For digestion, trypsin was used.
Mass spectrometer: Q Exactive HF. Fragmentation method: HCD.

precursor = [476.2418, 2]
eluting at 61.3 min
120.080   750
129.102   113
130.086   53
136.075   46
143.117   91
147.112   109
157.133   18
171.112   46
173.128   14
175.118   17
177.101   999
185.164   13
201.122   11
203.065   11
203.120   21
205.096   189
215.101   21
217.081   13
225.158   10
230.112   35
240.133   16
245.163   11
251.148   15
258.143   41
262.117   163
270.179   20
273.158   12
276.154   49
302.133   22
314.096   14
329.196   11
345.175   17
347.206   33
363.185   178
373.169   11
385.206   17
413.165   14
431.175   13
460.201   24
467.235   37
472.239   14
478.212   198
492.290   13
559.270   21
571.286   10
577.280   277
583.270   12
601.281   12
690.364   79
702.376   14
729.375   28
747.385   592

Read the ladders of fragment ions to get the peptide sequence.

Precursor m/z 476.2418 at 2+ works out to 950.469 Da neutral mass.

In the y series, reading runs from the C-terminus and begins at water plus a proton (19.018):
y1 147.112: +128.094 = K
y2 276.154: +129.042 = E
y3 363.185: +87.031 = S
y4 478.212: +115.027 = D
y5 577.280: +99.068 = V
y6 690.364: +113.084 = L/I
y7 747.385: +57.021 = G
Step from the last y ion to MH+: 204.09 = a mass that would fit F + G

b-ion series, N-terminus onward, starting at 1.007 (a proton):
b2 205.096: +204.089 = a mass that would fit F + G
b3 262.117: +57.021 = G

These singly charged ions give only part of the sequence: <204.089>GLVDSEK. I and L are not distinguished.

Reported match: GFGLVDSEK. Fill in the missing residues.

GF accounts for the 204.089 gap (calc. 204.090).
Whole peptide: calculated 950.471 Da, measured 950.469.

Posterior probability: 0.99
Identified fragments: 147.112: y1 +K, 276.154: y2 +E, 363.185: y3 +S, 478.212: y4 +D, 577.280: y5 +V, 690.364: y6 +L, 747.385: y7 +G, 205.096: b2 +GF, 262.117: b3 +G, 129.102: y1-H2O, 130.086: y1-NH3, 258.143: y2-H2O, 345.175: y3-H2O, 460.201: y4-H2O, 559.270: y5-H2O, 729.375: y7-H2O, 571.286: b6-H2O, 177.101: a2, 467.235: parent-H2O^2, 143.117: internal GL-CO, 171.112: internal GL, 203.065: internal DS, 215.101: internal VD, 217.081: internal SE, 270.179: internal GLV, 302.133: internal VDS, 385.206: internal GLVD, 431.175: internal VDSE, 120.080: imm(F)